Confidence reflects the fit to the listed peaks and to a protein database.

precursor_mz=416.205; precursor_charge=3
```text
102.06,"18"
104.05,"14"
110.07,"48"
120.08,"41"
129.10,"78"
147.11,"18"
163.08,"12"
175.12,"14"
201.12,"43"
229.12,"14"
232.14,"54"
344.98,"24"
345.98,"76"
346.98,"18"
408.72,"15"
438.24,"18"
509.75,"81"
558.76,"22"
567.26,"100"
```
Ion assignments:
| m/z | ion |
|---|---|
| 175.12 | y1 |
| 232.14 | y2 |
| 408.72 | y7^2 |
| 509.75 | y9^2 |
| 567.26 | y10^2 |
| 229.12 | b2 |
| 558.76 | y10-NH3^2 |
| 201.12 | a2 |
| 102.06 | E immonium |
Top hit: LDSDRGEIEGR
Confidence: 99%
Alternative assignments: none
Bond coverage: 5 of 10 | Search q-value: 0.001 | Protein match: Pyridoxal-dependent decarboxylase domain-containing protein 1 (C14H10.3, B1Q254) | Location: 250-260 | Protein's organism: Caenorhabditis elegans

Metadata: The sample derives from Caenorhabditis elegans. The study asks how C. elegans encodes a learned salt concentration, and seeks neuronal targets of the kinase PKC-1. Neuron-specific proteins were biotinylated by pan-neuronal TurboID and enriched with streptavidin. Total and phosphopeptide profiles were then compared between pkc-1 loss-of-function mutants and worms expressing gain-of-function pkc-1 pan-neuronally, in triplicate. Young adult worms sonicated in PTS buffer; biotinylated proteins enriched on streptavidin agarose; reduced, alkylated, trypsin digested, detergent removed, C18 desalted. Proteins were cut into peptides with trypsin. MS2 spectra: HCD, acquired on Q Exactive HF.